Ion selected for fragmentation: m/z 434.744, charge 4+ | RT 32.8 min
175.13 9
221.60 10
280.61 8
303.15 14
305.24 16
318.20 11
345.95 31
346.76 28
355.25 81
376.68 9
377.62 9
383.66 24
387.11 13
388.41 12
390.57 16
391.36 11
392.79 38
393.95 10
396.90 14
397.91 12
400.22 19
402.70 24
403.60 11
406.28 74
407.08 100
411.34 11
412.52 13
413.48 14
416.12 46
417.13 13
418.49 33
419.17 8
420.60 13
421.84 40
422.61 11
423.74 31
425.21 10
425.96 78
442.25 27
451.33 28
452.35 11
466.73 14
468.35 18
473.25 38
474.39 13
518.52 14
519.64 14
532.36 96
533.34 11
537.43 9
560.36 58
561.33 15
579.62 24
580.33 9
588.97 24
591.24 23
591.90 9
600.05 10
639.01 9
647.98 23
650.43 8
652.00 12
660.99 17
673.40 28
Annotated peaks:
y1 +R 175.13
y2 +Q 303.15
y3 +I 416.12
y4 +G 473.25
y5 +S 560.36
y6 +L 673.40
y11^2+ 591.24
y12^2+ +L 647.98
b1 +(+304.21)-H 442.25
b1^2+ 221.60
b6^2+ 468.35
b7^2+ +Q 532.36
b7^3+ 355.25
b8^2+ +L 588.97
b10^2+ +SG 660.99
y3 isotope 417.13
y4 isotope 474.39
y5 isotope 561.33
Best candidate: (+304.21)-HLADHGQLSGIQR
ID confidence: almost certain, 99%
Theoretical neutral mass: 1734.9450 Da
Neutral mass: 1734.947 Da

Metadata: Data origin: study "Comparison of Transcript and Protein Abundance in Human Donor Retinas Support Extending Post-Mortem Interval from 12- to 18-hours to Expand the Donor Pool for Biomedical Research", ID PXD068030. The sample comes from Homo sapiens. Conditions of this sample: material: retina (macular punch inferior to fovea); mixed in multiplex: post-mortem interval 12 h and 18 h, 7 donors; fraction: high pH fraction 22% acetonitrile. Protease for the digest: trypsin. Instrument: Orbitrap Eclipse (fragmentation by CID). Low-resolution MS/MS; allow 0.5 m/z on fragment masses.